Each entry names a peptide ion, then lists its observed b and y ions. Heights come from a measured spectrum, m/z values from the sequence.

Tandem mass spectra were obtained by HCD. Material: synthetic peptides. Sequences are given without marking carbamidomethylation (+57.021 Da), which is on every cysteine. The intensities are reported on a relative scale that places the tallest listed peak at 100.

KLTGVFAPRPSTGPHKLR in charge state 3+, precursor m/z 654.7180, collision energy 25
- (175.119 4) "y1"
- (242.186 10) "b2"
- (343.234 4) "b3"
- (400.255 1) "b4"
- (416.298 1) "y3"
- (485.795 3) "b9(2+)"
- (499.324 6) "b5"
- (623.362 7) "y11(2+)"
- (628.362 1) "b12(2+)"
- (646.392 1) "b6"
- (658.881 10) "y12(2+)"
- (717.429 2) "b7"
- (732.415 31) "y13(2+)"
- (773.928 1) "b15(2+)"
- (781.949 6) "y14(2+)"
- (810.460 26) "y15(2+)"
- (837.976 1) "b16(2+)"
- (860.984 100) "y16(2+)"
- (894.518 2) "b17(2+)"
- (895.511 1) "y8"
- (917.526 48) "y17(2+)"
- (992.564 2) "y9"

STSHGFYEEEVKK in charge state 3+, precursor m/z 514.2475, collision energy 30
- (147.113 53) "y1"
- (189.087 46) "b2"
- (252.163 7) "y4(2+)"
- (275.208 46) "y2"
- (316.684 16) "y5(2+)"
- (374.276 37) "y3"
- (381.206 11) "y6(2+)"
- (390.669 7) "b7(2+)"
- (413.178 7) "b4"
- (455.190 16) "b8(2+)"
- (462.737 21) "y7(2+)"
- (470.199 21) "b5"
- (503.319 56) "y4"
- (536.271 5) "y8(2+)"
- (564.782 23) "y9(2+)"
- (617.268 75) "b6"
- (632.361 96) "y5"
- (633.312 41) "y10(2+)"
- (676.828 100) "y11(2+)"
- (727.352 31) "y12(2+)"
- (761.404 56) "y6"
- (780.331 53) "b7"
- (909.374 24) "b8"
- (924.467 20) "y7"
- (1038.416 10) "b9"
- (1128.557 20) "y9"
- (1167.459 5) "b10"
- (1266.527 5) "b11"

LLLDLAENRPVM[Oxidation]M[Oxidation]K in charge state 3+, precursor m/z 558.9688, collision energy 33
- (147.113 6) "y1"
- (227.175 60) "b2"
- (294.148 7) "y2"
- (340.259 2) "b3"
- (397.207 1) "y6(2+)"
- (441.184 4) "y3"
- (454.228 5) "y7(2+)"
- (455.286 4) "b4"
- (518.749 6) "y8(2+)"
- (554.268 18) "y9(2+)"
- (610.810 36) "y10(2+)"
- (637.305 11) "y5"
- (668.323 51) "y11(2+)"
- (724.865 100) "y12(2+)"
- (781.407 22) "y13(2+)"
- (793.406 2) "y6"
- (907.449 6) "y7"
- (1036.491 7) "y8"
- (1107.529 7) "y9"
- (1220.613 1) "y10"
- (1335.640 1) "y11"

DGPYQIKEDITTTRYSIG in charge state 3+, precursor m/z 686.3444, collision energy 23
- (189.123 21) "y2"
- (270.108 12) "b3"
- (276.155 5) "y3"
- (433.172 6) "b4"
- (449.735 18) "y8(2+)"
- (466.230 5) "b8(2+)"
- (523.743 43) "b9(2+)"
- (561.230 13) "b5"
- (580.285 18) "b10(2+)"
- (595.320 15) "y5"
- (630.809 26) "b11(2+)"
- (692.359 15) "y12(2+)"
- (696.367 36) "y6"
- (748.901 23) "y13(2+)"
- (797.415 79) "y7"
- (809.907 23) "b14(2+)"
- (812.931 19) "y14(2+)"
- (891.439 23) "b15(2+)"
- (894.462 13) "y15(2+)"
- (898.463 97) "y8"
- (934.955 100) "b16(2+)"
- (942.989 11) "y16(2+)"
- (991.497 8) "b17(2+)"
- (1011.547 7) "y9"
- (1046.479 62) "b9"
- (1126.574 6) "y10"
- (1159.563 29) "b10"

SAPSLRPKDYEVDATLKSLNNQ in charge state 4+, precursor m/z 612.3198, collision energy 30
- (147.076 100) "y1"
- (159.076 90) "b2"
- (256.129 5) "b3"
- (261.119 31) "y2"
- (343.161 3) "b4"
- (355.203 1) "b7(2+)"
- (375.162 8) "y3"
- (448.570 3) "b12(3+)"
- (456.245 1) "b5"
- (459.256 1) "y8(2+)"
- (476.764 2) "b9(2+)"
- (486.912 2) "b13(3+)"
- (488.246 1) "y4"
- (510.591 1) "b14(3+)"
- (544.274 47) "b15(3+)"
- (558.296 11) "b10(2+)"
- (612.346 58) "b6"
- (622.817 17) "b11(2+)"
- (653.678 5) "b18(3+)"
- (664.345 3) "y17(3+)"
- (666.344 2) "y12(2+)"
- (672.351 17) "b12(2+)"
- (691.372 5) "b19(3+)"
- (703.373 25) "y6"
- (729.387 13) "b20(3+)"
- (729.865 50) "b13(2+)"
- (763.401 3) "y20(3+)"
- (765.383 21) "b14(2+)"
- (767.401 10) "b21(3+)"
- (815.907 13) "b15(2+)"
- (872.449 11) "b16(2+)"
- (917.505 5) "y8"
- (936.497 3) "b17(2+)"
- (952.521 4) "b9"
- (1244.627 2) "b11"

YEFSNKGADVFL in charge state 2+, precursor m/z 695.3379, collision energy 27
- (132.102 14) "y1"
- (279.170 100) "y2"
- (293.113 66) "b2"
- (378.239 2) "y3"
- (440.182 7) "b3"
- (493.266 1) "y4"
- (506.722 30) "b9(2+)"
- (527.214 3) "b4"
- (549.285 1) "y10(2+)"
- (556.256 19) "b10(2+)"
- (564.303 1) "y5"
- (629.791 5) "b11(2+)"
- (641.257 4) "b5"
- (749.419 3) "y7"
- (769.352 4) "b6"
- (826.373 2) "b7"
- (863.462 5) "y8"
- (897.410 7) "b8"
- (950.494 15) "y9"
- (1012.437 39) "b9"
- (1097.563 40) "y10"
- (1111.505 78) "b10"
- (1226.605 3) "y11"
- (1258.574 9) "b11"

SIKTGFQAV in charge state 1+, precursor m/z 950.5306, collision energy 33
- (118.086 11) "y1"
- (201.123 11) "b2"
- (317.182 17) "y3"
- (329.218 28) "b3"
- (430.266 80) "b4"
- (464.250 5) "y4"
- (487.287 33) "b5"
- (521.272 5) "y5"
- (622.320 17) "y6"
- (634.356 44) "b6"
- (750.414 100) "y7"
- (762.414 32) "b7"
- (833.452 28) "b8"